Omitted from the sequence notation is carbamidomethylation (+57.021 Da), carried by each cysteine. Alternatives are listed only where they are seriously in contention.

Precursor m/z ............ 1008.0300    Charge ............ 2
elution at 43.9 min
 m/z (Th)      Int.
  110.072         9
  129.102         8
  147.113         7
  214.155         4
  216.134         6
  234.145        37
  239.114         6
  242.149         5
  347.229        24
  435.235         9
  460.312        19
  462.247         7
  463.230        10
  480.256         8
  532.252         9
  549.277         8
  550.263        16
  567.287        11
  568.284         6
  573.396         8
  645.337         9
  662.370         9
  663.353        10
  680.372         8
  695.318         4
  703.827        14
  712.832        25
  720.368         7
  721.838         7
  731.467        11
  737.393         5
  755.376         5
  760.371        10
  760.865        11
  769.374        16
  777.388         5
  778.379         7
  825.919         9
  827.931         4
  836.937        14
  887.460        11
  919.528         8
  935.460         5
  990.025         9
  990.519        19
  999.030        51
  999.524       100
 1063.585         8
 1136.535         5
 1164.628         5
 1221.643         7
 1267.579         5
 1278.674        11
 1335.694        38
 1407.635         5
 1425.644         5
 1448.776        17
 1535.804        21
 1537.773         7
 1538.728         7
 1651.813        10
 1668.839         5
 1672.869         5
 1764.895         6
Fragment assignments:
mz,ion
110.07,immonium H
129.10,y1-H2O
147.11,y1
214.16,a2
216.13,y2-H2O
234.15,y2
239.11,TH internal
242.15,b2
347.23,y3
460.31,y4
462.25,b4-H2O
463.23,b4-NH3
480.26,b4
549.28,b5-H2O
550.26,b5-NH3
567.29,b5
568.28,b13-H2O^2
573.40,y5
680.37,b6
712.83,b16-H2O^2
720.37,b7-NH3
721.84,b16^2
731.47,y7
737.39,b7
769.37,b17-H2O^2
777.39,b8-NH3
778.38,b17^2
825.92,b18-H2O^2
827.93,y18-H2O^2
836.94,y18^2
887.46,y19^2
919.53,y9
935.46,b10-NH3
999.03,precursor-H2O^2
999.52,precursor-NH3^2
1063.59,y11
1136.54,b13-NH3
1164.63,y12
1221.64,y13
1267.58,b14-NH3
1278.67,y14
1335.69,y15
1425.64,b16-NH3
1448.78,y16
1535.80,y17
1538.73,b17-NH3
1651.81,b18-NH3
1668.84,b18
1672.87,y18
1764.90,b19-NH3
Peptide: QLTHSLGGGTGSGMGTLLLSK
Chance of being right: 50%
Not ruled out: QLTHSLGGGTGSGMGTLLISK 50%
These differ only by I and L, which have the same mass.

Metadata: Organism: Homo sapiens. Fragmentation | HCD.